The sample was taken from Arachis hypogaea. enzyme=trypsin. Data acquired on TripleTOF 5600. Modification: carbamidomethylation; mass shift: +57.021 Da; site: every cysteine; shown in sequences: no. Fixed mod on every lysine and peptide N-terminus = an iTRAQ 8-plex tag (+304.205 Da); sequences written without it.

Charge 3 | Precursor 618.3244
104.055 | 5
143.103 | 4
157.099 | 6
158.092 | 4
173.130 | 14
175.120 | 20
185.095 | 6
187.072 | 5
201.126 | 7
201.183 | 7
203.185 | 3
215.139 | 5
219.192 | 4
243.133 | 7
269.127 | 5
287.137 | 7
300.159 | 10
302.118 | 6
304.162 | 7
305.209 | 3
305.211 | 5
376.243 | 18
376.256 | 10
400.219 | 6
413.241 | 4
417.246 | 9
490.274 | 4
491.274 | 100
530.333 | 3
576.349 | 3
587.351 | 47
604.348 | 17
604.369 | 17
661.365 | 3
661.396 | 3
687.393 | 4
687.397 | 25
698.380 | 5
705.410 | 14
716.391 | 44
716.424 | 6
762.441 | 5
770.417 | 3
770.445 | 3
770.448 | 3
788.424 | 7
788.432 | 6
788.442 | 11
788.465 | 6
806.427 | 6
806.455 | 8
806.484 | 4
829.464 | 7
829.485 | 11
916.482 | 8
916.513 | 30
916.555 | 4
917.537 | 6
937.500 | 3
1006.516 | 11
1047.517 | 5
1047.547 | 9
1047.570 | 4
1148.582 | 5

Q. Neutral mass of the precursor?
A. M = (m/z − 1.00728) × 3 = 1851.951 Da.

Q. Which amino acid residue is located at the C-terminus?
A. It is arginine (R).

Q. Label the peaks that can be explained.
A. 175.120 y1, 304.162 y2, 417.246 y3, 530.333 y4, 587.351 y5, 716.391 y6, 829.485 y7, 916.513 y8, 1047.547 y9, 1148.582 y10, 376.256 b1, 491.274 b2, 604.369 b3, 705.410 b4, 806.455 b5, 937.500 b6, 158.092 y1-NH3, 287.137 y2-NH3, 400.219 y3-NH3, 698.380 y6-H2O, 687.397 b4-H2O, 788.442 b5-H2O, 1006.516 b7-H2O, 187.072 internal EG, 215.139 internal LT, 243.133 internal IE, 413.241 internal IEGL, 104.055 Imm-M, 305.211 intact tag

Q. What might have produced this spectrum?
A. ADLTTMSIEGLLER, 0.99